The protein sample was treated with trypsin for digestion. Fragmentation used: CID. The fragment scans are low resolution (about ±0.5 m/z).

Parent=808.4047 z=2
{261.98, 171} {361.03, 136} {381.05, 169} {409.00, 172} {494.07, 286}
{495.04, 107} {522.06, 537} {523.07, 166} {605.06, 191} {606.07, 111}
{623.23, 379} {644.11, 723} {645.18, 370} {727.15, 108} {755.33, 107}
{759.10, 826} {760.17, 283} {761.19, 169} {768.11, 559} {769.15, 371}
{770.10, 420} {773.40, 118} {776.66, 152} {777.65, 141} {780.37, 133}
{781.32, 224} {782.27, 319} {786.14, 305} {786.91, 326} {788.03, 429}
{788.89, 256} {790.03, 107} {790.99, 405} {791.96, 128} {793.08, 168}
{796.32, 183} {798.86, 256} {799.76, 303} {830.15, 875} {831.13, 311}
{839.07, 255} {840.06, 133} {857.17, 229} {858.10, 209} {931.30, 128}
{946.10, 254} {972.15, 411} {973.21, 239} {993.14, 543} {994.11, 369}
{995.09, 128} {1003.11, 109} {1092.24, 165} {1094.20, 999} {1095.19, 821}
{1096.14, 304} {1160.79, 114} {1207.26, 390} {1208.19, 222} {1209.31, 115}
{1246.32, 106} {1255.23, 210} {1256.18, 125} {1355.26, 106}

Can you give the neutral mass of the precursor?
By the relation M = (m/z − 1.00728) × 2, M is 1614.795 Da.

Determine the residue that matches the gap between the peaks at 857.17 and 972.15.
The difference is 114.98, which corresponds to aspartate (D), residue mass 115.03.

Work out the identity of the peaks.
y_2 or b_3: 261.98
y_3: 361.03
b_4: 409.00
a_5: 494.07
b_5: 522.06
b_5 13C: 523.07
b_6-H2O: 605.06
b_6: 623.23
y_6: 644.11
y_6 13C: 645.18
y_7: 759.10
y_7 13C: 760.17
b_7-H2O: 768.11
b_7: 786.14
y_8: 830.15
y_8 13C: 831.13
b_8-H2O: 839.07
b_8-H2O 13C: 840.06
b_8: 857.17
b_9: 972.15
b_9 13C: 973.21
y_9: 993.14
y_9 13C: 994.11
y_10: 1094.20
y_10 13C: 1095.19
y_11: 1207.26
y_11 13C: 1208.19
b_12: 1255.23
b_12 13C: 1256.18

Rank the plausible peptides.
  GFGFITYADPSVVDK (prob. 0.99)